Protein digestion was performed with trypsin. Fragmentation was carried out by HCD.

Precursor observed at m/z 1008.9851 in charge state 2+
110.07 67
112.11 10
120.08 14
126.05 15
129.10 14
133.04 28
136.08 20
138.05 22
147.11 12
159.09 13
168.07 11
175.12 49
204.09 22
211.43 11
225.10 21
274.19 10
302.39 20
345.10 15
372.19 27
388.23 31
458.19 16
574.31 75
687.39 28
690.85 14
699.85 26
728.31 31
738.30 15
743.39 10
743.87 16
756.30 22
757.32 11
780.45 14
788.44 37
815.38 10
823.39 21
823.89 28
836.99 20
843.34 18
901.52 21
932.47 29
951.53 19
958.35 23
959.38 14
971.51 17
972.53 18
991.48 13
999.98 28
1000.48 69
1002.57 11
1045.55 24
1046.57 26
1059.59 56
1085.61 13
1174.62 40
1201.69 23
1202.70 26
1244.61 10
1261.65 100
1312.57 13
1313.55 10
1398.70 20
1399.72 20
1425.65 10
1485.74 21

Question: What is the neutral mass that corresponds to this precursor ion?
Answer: 2015.956 Da, found by subtracting 1.00728 from the m/z and multiplying the difference by 2.

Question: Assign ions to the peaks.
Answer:
* 175.12 = y1 +R
* 274.19 = y2 +V
* 388.23 = y3 +N
* 574.31 = y4 +W
* 687.39 = y5 +I
* 788.44 = y6 +T
* 901.52 = y7 +L
* 1002.57 = y8 +T
* 1059.59 = y9 +G
* 1174.62 = y10 +D
* 1261.65 = y11 +S
* 1398.70 = y12 +H
* 699.85 = y12++
* 1485.74 = y13 +S
* 743.39 = y13++
* 823.39 = y14++ +C[Carbamidomethyl]
* 372.19 = b3 +[Gln->pyro-Glu]-QFI
* 756.30 = b6 +C[Carbamidomethyl]SH
* 843.34 = b7 +S
* 958.35 = b8 +D
* 815.38 = b14++
* 1244.61 = y11-NH3
* 690.85 = y12-H2O++
* 738.30 = b6-H2O
* 1312.57 = b12-H2O
* 1313.55 = b12-NH3
* 1425.65 = b13-H2O
* 728.31 = a6
* 999.98 = precursor-H2O++
* 1000.48 = precursor-NH3++
* 225.10 = int SH
* 110.07 = imm(H)
* 120.08 = imm(F)
* 133.04 = imm(C(cam))
* 159.09 = imm(W)
* 757.32 = b6 isotope
* 823.89 = y14++ isotope
* 1399.72 = y12 isotope

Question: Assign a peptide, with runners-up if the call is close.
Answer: [Gln->pyro-Glu]-QFIC[Carbamidomethyl]SHSDGTLTIWNVR, probability 0.99

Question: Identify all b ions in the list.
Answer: b3, b6, b7, b8 and b14.

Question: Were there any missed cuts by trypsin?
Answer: No site was missed.